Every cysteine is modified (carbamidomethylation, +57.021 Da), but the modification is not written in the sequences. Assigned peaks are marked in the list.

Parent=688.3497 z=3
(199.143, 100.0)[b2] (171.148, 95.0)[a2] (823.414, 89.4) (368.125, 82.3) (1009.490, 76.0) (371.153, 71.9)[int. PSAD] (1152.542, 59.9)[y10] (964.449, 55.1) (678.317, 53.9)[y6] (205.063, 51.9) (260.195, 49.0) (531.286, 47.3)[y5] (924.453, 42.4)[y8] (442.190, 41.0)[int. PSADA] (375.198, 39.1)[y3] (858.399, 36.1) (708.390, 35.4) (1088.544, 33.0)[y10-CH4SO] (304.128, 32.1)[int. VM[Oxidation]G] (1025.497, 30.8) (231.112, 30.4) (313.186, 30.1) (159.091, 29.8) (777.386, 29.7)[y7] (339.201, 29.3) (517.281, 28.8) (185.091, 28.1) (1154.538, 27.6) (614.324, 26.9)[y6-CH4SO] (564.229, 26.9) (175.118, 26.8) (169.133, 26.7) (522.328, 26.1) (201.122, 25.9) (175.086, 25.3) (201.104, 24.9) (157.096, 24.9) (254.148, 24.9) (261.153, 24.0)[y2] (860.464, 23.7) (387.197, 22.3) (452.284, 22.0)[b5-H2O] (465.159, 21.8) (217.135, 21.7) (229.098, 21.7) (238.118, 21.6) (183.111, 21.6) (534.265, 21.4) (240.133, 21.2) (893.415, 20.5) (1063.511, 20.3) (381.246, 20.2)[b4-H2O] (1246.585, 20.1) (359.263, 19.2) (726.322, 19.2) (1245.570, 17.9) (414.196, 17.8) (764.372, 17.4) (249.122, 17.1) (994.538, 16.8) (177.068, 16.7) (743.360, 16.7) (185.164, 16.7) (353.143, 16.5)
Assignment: VVISAPSADAPMFVM[Oxidation]GVNNK, 90%
Formula: C90H147N23O28S2 | Monoisotopic mass: 2062.0227 Da | Precursor error: +2.2 ppm | Share of listed intensity explained: 35% | Bond coverage: 8 of 19 | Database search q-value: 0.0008 | Observed mass: 2062.027 Da
Likely interfering peptide: M[Oxidation]GYWDADYVIK (2+, m/z 688.81): b2 (205.063), y2 (260.195), y3 (359.263), b3 (368.125), y4 (522.328), y6 (708.390), y7 (823.414), y8 (1009.490)

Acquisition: The protein sample was treated with trypsin for digestion. Acquired on Q Exactive.